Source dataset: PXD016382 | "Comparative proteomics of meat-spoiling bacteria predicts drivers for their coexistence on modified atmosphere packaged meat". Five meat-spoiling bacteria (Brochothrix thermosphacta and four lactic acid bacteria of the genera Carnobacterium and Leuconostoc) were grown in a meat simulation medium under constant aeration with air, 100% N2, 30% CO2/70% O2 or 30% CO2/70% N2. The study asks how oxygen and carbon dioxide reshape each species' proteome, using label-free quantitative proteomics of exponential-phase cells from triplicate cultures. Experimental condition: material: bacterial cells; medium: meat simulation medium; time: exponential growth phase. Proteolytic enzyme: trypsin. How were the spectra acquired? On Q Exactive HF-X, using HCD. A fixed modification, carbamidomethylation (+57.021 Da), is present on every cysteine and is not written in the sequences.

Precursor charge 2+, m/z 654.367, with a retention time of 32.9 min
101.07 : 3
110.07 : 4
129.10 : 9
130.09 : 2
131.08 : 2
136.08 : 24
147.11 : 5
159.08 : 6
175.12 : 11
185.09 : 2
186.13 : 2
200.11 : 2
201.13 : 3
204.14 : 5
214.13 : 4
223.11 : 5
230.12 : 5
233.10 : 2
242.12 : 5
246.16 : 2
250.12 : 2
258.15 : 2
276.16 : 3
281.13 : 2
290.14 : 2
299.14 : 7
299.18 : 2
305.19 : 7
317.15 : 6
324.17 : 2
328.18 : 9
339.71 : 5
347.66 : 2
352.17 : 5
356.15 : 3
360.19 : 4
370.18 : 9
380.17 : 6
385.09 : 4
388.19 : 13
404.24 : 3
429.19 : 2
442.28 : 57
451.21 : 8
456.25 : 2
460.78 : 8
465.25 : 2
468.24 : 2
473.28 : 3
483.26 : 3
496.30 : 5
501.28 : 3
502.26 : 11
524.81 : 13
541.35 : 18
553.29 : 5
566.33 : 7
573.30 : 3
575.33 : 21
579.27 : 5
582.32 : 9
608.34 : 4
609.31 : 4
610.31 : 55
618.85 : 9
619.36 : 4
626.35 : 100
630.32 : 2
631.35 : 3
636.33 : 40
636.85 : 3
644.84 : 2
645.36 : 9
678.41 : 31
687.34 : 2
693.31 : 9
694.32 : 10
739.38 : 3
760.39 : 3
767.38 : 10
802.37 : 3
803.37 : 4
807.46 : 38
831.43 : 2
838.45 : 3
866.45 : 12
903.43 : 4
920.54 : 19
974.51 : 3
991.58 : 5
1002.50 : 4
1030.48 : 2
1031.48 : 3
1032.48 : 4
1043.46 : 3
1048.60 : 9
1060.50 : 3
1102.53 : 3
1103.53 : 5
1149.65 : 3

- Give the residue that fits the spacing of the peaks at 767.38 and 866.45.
  The interval measures 99.07 and matches valine (V), residue mass 99.07.

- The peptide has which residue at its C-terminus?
  Arginine, symbol R.

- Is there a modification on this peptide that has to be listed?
  No, nothing to report.

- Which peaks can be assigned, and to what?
    175.12 y1
  246.16 y2
  442.28 y4
  541.35 y5
  678.41 y6
  339.71 y6^2+
  807.46 y7
  404.24 y7^2+
  920.54 y8
  460.78 y8^2+
  991.58 y9
  496.30 y9^2+
  1048.60 y10
  524.81 y10^2+
  1149.65 y11
  575.33 y11^2+
  618.85 y12^2+
  159.08 b2
  317.15 b4
  388.19 b5
  501.28 b6
  630.32 b7
  767.38 b8
  866.45 b9
  566.33 y11-H2O^2+
  242.12 b3-H2O
  299.14 b4-H2O
  370.18 b5-H2O
  483.26 b6-H2O
  131.08 a2
  360.19 a5
  473.28 a6
  739.38 a8
  838.45 a9
  645.36 precursor-H2O^2+
  230.12 int TGA
  110.07 immonium H

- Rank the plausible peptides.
  ASTGAIEHVPVAR
How sure: high

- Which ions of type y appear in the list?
  y1, y2, y4, y5, y6, y7, y8, y9, y10, y11 and y12.

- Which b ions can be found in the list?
  b2, b4, b5, b6, b7, b8 and b9.